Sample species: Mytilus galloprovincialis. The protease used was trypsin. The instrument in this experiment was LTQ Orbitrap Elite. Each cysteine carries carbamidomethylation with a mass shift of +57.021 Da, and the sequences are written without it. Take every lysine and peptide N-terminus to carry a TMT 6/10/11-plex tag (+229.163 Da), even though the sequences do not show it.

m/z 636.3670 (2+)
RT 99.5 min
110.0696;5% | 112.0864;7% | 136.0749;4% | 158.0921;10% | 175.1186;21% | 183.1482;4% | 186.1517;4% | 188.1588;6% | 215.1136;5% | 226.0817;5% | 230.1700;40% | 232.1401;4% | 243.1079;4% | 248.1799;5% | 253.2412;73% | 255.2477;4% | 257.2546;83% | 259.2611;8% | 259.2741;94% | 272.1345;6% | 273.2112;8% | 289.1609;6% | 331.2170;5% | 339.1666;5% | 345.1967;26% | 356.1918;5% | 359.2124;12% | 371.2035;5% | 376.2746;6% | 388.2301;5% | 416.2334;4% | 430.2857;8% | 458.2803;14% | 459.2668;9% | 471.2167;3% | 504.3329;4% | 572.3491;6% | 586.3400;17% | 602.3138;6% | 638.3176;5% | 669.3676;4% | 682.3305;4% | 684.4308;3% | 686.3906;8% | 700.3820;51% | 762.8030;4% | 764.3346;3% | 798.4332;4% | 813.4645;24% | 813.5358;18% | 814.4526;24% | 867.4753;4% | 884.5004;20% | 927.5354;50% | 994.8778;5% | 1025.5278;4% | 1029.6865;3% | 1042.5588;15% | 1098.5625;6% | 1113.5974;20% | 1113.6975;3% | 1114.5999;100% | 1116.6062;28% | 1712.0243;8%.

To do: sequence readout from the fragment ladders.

A precursor at m/z 636.3670 with charge 2+ means a neutral mass of 1270.719 Da.

y series read C-terminus first; origin at water plus a proton (19.018):
y1 175.1186: +156.1008 = R
y2 232.1401: +57.0215 = G
y3 289.1609: +57.0208 = G
y4 388.2301: +99.0692 = V
y5 459.2668: +71.0367 = A
y6 572.3491: +113.0823 = L/I
y7 686.3906: +114.0415 = N
y8 814.4526: +128.0620 = Q
y9 927.5354: +113.0828 = L/I
Gap between the last y ion and the whole peptide (MH+): 344.19 = D with the terminal +229.16

For the b series, read from the N-terminus and start from a proton (1.007):
b1 345.1967: +344.1894 = D with the terminal +229.16
b2 458.2803: +113.0836 = L/I
b3 586.3400: +128.0597 = Q
b4 700.3820: +114.0420 = N
b5 813.4645: +113.0825 = L/I
b6 884.5004: +71.0359 = A

The matching peptide is DLQNLAVGGR; 1270.720 Da is its calculated mass. Caveat: nothing in these steps tells L from I.

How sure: 0.99
Fragment matches: 700.3820 [b4]; 927.5354 [y9]; 230.1700 [whole tag]; 345.1967 [b1]; 814.4526 [y8]; 813.4645 [b5]; 175.1186 [y1]; 884.5004 [b6]; 586.3400 [b3]; 458.2803 [b2]; 158.0921 [y1-17]; 459.2668 [y5]; 430.2857 [a2]; 686.3906 [y7]; 112.0864 [immonium R-17]; 272.1345 [y3-17]; 289.1609 [y3]; 572.3491 [y6]; 371.2035 [y4-17]; 388.2301 [y4]; 356.1918 [internal-LQN]; 215.1136 [y2-17]; 232.1401 [y2]; 669.3676 [y7-17]; 867.4753 [b6-17]